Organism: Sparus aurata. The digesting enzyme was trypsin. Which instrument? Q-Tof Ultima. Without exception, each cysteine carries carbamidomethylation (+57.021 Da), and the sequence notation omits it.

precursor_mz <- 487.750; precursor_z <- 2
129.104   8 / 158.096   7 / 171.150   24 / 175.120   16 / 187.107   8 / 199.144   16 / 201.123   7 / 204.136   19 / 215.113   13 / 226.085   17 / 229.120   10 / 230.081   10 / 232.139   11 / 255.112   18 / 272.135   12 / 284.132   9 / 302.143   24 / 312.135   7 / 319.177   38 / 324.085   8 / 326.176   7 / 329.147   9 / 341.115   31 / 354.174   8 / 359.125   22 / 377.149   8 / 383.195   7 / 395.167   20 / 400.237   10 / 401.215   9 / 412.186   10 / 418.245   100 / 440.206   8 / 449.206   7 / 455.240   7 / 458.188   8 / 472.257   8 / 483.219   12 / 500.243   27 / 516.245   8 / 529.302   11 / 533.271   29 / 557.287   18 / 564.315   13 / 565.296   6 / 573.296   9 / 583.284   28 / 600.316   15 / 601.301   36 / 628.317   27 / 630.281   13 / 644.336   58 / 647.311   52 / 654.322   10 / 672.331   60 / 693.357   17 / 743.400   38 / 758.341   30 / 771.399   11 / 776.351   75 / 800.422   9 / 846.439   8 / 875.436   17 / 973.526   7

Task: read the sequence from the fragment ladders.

The precursor ion (m/z 487.750, charge 2+) has a neutral mass of 973.485 Da.

y series, C-terminal end first, starting from the mass of water plus a proton (19.018):
y1 175.120: +156.102 = R
y2 232.139: +57.019 = G
y3 319.177: +87.038 = S
y4 418.245: +99.068 = V
y5 533.271: +115.026 = D
y6 647.311: +114.040 = N
y7 776.351: +129.040 = E
y8 875.436: +99.085 = V
Step from the final y ion to the whole peptide (MH+): 99.06 = V

Match = VVENDVSGR, mass (calc.) = 973.483 Da.

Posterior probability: 99%
Ion assignments: y1 +R (175.120); y2 +G (232.139); y3 +S (319.177); y4 +V (418.245); y5 +D (533.271); y6 +N (647.311); y7 +E (776.351); y8 +V (875.436); b2 +VV (199.144); y1-NH3 (158.096); y2-NH3 (215.113); y3-NH3 (302.143); y4-H2O (400.237); y4-NH3 (401.215); y5-NH3 (516.245); y6-NH3 (630.281); y7-H2O (758.341); a2 (171.150); int VS (187.107); int VE-CO (201.123); int VE (229.120); int NDV (329.147); int END (359.125); int VEND (458.188)